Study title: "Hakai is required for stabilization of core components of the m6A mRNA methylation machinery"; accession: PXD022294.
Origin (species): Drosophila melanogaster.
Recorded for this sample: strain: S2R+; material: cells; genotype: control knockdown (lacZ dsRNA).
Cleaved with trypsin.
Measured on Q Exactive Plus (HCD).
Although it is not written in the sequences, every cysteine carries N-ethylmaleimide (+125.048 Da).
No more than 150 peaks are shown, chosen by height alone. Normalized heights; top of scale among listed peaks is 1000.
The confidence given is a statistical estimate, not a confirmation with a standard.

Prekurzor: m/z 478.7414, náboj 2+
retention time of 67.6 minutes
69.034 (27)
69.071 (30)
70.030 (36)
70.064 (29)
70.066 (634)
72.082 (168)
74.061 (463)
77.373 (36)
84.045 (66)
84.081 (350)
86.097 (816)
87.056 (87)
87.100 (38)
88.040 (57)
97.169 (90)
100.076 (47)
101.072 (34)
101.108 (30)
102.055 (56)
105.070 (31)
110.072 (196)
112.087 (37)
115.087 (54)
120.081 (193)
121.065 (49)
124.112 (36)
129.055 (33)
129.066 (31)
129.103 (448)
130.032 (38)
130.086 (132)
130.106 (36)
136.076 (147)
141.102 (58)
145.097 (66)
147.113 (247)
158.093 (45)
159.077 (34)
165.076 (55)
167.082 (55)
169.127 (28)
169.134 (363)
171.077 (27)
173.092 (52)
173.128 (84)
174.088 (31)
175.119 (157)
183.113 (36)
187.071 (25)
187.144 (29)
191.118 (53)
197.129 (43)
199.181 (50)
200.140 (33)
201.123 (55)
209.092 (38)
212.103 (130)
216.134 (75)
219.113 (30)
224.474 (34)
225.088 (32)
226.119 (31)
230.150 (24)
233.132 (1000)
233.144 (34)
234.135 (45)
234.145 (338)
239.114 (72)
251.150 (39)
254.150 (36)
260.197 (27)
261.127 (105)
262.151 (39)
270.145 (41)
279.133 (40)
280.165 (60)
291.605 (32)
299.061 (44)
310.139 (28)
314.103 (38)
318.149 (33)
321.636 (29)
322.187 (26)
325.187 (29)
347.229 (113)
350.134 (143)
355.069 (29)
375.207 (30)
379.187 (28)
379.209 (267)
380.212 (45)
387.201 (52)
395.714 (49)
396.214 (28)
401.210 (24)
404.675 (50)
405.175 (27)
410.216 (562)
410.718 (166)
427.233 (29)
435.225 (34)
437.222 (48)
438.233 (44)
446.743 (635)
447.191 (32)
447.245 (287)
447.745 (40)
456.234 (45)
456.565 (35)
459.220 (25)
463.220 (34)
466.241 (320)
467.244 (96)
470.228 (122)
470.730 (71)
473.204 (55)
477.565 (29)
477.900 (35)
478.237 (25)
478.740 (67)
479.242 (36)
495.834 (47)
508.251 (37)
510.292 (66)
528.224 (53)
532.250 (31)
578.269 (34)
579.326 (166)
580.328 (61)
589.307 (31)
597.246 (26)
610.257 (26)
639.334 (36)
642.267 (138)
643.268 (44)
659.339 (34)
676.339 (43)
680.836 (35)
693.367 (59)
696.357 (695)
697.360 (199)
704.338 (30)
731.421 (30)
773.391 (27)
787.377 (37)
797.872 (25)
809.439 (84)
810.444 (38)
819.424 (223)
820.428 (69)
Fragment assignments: y1 = 147.11, y2 = 234.15, y3 = 347.23, y4 = 510.29, y5 = 639.33, y6 = 696.36, y7 = 809.44, b2 = 261.13, b3 = 318.15, b4 = 447.19, b5 = 610.26, y1-H2O = 129.10, y1-NH3 = 130.09, y2-H2O = 216.13, b2-CH4SO = 197.13, b3-CH4SO = 254.15, b6-CH4SO = 659.34, a2 = 233.13, prec-CH4SO²⁺ = 446.74, prec-NH3²⁺ = 470.23, prec²⁺ = 478.74, int GEY = 350.13, int IGEY = 463.22, immonium E-H2O = 84.05, immonium K-NH3 = 84.08, immonium L/I = 86.10, immonium K = 101.11, immonium E = 102.06, immonium Y = 136.08, immonium L/I isotope = 87.10, y1-H2O isotope = 130.11, a2 isotope = 234.14, prec-CH4SO²⁺ isotope = 447.25, prec-CH4SO²⁺ 2nd isotope = 447.75, prec-NH3²⁺ isotope = 470.73, prec²⁺ isotope = 479.24, y6 isotope = 697.36, y7 isotope = 810.44
Sequence: M[Oxidation]IGEYISK
Confidence in the match: 99%
PTMs: oxidation on M1; Molecular formula: C42H69N9O14S; Error: -0.2 ppm; Share of listed intensity explained: 46%; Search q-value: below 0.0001; Source protein: Golgi-specific brefeldin A-resistance guanine nucleotide exchange factor 1 (garz, A1Z8W8); Observed mass: 955.468 Da; Order not shown by the fragments: none
Likely interfering peptide: ATM[Oxidation]HANPNLSGFR (3+), giving b2 = 173.09, y1 = 175.12, y2 = 322.19, y3 = 379.21, y4 = 466.24, b5 = 528.22, y5 = 579.33, b6 = 642.27, y6 = 693.37